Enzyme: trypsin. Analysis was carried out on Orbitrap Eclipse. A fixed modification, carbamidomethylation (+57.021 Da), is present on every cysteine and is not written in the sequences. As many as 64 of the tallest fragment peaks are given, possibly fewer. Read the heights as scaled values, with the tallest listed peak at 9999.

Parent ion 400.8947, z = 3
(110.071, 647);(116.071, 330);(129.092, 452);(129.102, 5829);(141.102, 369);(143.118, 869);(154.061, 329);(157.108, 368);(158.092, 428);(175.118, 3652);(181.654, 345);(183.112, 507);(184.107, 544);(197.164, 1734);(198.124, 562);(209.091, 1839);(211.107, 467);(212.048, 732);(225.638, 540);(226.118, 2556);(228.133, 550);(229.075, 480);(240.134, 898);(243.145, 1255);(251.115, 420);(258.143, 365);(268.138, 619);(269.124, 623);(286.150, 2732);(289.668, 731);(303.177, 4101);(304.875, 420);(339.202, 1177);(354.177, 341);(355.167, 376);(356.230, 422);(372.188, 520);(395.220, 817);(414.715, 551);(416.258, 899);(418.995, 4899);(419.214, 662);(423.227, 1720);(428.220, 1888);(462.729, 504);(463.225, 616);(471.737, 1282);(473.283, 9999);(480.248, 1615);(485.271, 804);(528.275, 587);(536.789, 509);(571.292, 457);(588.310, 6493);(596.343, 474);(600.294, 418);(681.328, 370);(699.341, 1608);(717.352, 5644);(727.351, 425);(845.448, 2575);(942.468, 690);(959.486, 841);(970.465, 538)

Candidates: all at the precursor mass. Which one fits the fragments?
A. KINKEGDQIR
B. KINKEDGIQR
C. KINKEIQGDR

The peptide is KINKEDGIQR (B). Ion matches (b and y): 10 for A, 12 for B and 9 for C.

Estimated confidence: almost certain, 99%
Labelled peaks:
157.108	y1-H2O
158.092	y1-NH3
175.118	y1
228.133	int. IN
240.134	int. KE-H2O
243.145	int. NK
258.143	int. KE
286.150	y2-NH3
303.177	y2
339.202	b3-NH3
354.177	int. NKE-H2O
356.230	b3
372.188	int. NKE
395.220	precursor-NH3+++
414.715	y7-NH3++
416.258	y3
423.227	y7++
471.737	y8-NH3++
473.283	y4
480.248	y8++
485.271	int. INKE
528.275	y9-NH3++
536.789	y9++
588.310	y5
596.343	b5-NH3
699.341	y6-H2O
717.352	y6
845.448	y7
942.468	y8-NH3
959.486	y8